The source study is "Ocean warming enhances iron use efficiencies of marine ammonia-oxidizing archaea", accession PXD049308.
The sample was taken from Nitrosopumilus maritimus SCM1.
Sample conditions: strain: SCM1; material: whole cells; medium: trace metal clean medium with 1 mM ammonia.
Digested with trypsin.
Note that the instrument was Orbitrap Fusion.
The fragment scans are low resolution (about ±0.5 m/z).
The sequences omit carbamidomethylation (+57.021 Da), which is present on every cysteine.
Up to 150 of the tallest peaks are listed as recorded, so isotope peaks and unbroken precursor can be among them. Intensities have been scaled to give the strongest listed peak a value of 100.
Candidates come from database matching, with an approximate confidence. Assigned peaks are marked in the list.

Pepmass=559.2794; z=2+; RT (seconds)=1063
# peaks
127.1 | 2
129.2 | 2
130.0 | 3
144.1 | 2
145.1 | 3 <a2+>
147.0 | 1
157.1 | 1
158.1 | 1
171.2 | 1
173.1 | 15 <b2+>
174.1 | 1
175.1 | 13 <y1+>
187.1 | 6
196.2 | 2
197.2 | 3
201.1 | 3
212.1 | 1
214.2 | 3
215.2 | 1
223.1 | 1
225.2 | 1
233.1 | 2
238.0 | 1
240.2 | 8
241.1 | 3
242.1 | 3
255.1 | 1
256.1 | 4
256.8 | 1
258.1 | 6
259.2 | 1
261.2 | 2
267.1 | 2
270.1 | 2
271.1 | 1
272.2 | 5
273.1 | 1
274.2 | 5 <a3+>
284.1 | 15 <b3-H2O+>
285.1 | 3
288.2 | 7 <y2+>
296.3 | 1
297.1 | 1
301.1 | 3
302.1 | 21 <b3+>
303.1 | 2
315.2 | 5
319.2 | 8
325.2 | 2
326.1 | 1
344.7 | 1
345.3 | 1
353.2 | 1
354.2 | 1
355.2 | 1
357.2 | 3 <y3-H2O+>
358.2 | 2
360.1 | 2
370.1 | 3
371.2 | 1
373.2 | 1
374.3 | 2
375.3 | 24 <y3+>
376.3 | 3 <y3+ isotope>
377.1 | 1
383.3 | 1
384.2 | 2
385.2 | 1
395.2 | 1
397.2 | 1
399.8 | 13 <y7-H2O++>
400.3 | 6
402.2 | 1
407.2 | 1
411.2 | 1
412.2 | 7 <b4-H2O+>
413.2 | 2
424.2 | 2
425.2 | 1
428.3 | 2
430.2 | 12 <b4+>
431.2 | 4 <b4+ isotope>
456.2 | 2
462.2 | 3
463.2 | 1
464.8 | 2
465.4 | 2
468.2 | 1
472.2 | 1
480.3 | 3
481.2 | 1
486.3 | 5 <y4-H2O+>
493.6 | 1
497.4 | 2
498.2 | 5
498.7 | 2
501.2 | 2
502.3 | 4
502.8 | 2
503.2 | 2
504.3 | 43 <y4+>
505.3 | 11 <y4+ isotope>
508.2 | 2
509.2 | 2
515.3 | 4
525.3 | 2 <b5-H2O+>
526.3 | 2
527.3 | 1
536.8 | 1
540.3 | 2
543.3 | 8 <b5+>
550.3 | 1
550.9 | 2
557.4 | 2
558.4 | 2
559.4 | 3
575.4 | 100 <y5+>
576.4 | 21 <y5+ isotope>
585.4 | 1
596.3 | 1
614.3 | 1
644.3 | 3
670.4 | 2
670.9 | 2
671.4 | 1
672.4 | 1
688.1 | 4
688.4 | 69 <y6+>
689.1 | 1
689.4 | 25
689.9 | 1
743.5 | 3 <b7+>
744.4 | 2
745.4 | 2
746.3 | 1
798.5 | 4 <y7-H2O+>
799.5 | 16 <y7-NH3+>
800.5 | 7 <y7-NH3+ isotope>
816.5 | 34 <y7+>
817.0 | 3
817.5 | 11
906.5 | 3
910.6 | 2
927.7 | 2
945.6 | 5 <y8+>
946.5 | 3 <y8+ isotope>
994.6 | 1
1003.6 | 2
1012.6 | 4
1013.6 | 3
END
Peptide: DGEQLAESLR (secure)
Chemical formula: C45H76N14O19; Calculated monoisotopic mass: 1116.5411 Da; Error: +2.8 ppm; Intensity explained: 62%; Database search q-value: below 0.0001; Precursor neutral mass: 1116.544 Da; Stretches of unproven order: D1-G2